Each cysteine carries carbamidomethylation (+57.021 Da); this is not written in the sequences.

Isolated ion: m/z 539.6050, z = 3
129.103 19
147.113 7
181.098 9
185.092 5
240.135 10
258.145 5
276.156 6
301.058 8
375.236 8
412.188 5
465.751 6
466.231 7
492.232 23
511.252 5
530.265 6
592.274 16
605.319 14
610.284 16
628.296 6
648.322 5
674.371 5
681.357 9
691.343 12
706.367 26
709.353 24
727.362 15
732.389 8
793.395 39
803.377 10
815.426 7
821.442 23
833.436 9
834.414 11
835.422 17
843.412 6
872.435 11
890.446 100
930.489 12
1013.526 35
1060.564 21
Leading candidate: EDGKPTVPSTISEEK
Confidence in the match: 0.99
PTMs: none; Chemical formula: C68H113N17O28; Monoisotopic mass: 1615.7941 Da; Explained intensity: 55%; Protein match: hydroxyacylglutathione hydrolase (LOC113494704, A0A7E5VKU9); Taxon: Trichoplusia ni; Observed mass: 1615.793 Da; Order not shown by the fragments: E1-T6, S12-E13
Annotation: {"y1-H2O": 129.103, "y1": 147.113, "int(PS)": 185.092, "y2-H2O": 258.145, "y2": 276.156, "b4-H2O": 412.188, "y4": 492.232, "y5": 605.319, "b6-H2O": 610.284, "b6": 628.296, "y6": 706.367, "b7-H2O": 709.353, "b7": 727.362, "y7": 793.395, "y8-H2O": 872.435, "y8": 890.446}

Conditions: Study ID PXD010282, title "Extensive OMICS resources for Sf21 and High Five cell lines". Species listed for the study: Spodoptera frugiperda and Trichoplusia ni. Digest: trypsin. Fragments with a clear isotope pattern were recalculated as singly charged ions.